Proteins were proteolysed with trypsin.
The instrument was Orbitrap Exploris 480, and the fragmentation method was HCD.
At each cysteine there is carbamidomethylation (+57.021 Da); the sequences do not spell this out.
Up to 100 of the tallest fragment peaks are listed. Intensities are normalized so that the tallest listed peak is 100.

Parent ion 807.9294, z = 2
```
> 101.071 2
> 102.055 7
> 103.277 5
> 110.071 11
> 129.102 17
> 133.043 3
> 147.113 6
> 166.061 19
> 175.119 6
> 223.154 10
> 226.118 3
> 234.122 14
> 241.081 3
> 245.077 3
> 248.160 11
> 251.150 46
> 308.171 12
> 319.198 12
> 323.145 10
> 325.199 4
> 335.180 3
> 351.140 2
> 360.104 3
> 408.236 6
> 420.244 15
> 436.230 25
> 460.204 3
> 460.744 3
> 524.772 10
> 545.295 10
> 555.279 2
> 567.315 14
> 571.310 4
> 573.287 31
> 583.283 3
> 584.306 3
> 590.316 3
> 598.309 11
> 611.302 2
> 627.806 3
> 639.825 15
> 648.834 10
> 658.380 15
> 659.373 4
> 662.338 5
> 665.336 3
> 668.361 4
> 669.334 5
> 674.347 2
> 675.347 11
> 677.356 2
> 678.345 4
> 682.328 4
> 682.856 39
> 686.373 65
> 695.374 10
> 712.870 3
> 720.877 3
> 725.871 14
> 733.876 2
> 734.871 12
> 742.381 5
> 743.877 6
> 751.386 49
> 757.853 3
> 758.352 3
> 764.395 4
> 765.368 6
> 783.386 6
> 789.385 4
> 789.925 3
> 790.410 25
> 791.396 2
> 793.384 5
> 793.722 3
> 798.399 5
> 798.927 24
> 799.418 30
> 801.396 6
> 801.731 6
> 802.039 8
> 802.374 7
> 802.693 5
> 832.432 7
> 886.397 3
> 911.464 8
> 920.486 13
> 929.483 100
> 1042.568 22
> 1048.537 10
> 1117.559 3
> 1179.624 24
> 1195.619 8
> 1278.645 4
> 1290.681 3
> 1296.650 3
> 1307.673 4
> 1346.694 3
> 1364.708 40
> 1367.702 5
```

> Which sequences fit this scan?
IHGQHLPHQFTATK
Confidence: almost certain, 99%

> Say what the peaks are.
- imm(Q), 101.071
- imm(H), 110.071
- y1-H2O, 129.102
- y1, 147.113
- a2, 223.154
- y2, 248.160
- b2, 251.150
- b3, 308.171
- y3, 319.198
- internal HGQ, 323.145
- a4, 408.236
- y4, 420.244
- b4, 436.230
- internal HGQH, 460.204
- b8++, 460.744
- b9++, 524.772
- a5, 545.295
- b5-H2O, 555.279
- y5, 567.315
- b5, 573.287
- y10++, 590.316
- b10++, 598.309
- b11-H2O++, 639.825
- b11++, 648.834
- a6, 658.380
- b6-H2O, 668.361
- y12-NH3++, 674.347
- b12-H2O++, 675.347
- y6-H2O, 677.356
- y6-NH3, 678.345
- internal PHQFTA, 682.328
- y12++, 682.856
- b6, 686.373
- y6, 695.374
- b13-H2O++, 725.871
- b13++, 734.871
- y13-H2O++, 742.381
- y13++, 751.386
- prec-H2O++, 798.927
- prec-NH3++, 799.418
- y7, 832.432
- y8-H2O, 911.464
- b8, 920.486
- y8, 929.483
- y9, 1042.568
- b9, 1048.537
- y10, 1179.624
- b10, 1195.619
- b11-H2O, 1278.645
- b11, 1296.650
- y11, 1307.673
- y12-H2O, 1346.694
- y12, 1364.708
- b12, 1367.702

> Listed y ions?
y1, y2, y3, y4, y5, y6, y7, y8, y9, y10, y11, y12 and y13.

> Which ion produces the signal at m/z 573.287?
The peak at m/z 573.287 comes from b5, that is, the first 5 residues (IHGQH), charge 1+.

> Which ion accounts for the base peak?
The ion observed at m/z 929.483 is y8. It represents the last 8 residues (PHQFTATK), charge 1+.

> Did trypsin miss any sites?
No missed cleavages.